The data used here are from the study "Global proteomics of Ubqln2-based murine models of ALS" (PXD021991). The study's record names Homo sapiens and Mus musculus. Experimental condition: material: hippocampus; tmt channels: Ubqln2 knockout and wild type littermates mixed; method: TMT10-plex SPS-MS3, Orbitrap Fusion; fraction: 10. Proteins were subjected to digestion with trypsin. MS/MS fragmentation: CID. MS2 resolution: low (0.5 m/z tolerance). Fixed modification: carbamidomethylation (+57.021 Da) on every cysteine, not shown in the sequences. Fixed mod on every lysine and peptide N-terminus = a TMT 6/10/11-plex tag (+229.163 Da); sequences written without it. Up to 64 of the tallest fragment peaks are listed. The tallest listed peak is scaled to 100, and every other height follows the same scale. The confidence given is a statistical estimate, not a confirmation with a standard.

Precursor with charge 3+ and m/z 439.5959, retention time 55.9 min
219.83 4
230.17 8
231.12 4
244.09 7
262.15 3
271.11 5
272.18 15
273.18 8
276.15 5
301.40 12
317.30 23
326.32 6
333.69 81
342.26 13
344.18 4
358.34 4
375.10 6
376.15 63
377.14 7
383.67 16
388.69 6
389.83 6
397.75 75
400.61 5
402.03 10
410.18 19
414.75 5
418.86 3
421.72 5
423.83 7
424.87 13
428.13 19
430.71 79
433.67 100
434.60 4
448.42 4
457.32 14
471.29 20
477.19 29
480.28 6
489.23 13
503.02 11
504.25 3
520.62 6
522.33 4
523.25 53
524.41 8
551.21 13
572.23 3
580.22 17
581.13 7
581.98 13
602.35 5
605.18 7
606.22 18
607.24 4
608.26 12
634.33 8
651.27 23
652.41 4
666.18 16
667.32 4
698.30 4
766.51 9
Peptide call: AHLDQFK
Chance of being right: 99%
PTMs: only the fixed ones | Formula: C55[13C]8H99N13[15N]2O15 | Calculated mass: 1315.7654 Da | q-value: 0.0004 | Taxon: Mus musculus | Precursor neutral mass: 1315.766 Da
Peak identities: {"b4++": 333.69, "y1": 376.15, "y1 isotope": 377.14, "y4++": 383.67, "b5++": 397.75, "a2": 410.18, "precursor-H2O+++": 433.67, "b6++": 471.29, "y2": 523.25, "y2 isotope": 524.41, "b3": 551.21, "y3": 651.27, "y3 isotope": 652.41, "b4": 666.18, "b4 isotope": 667.32}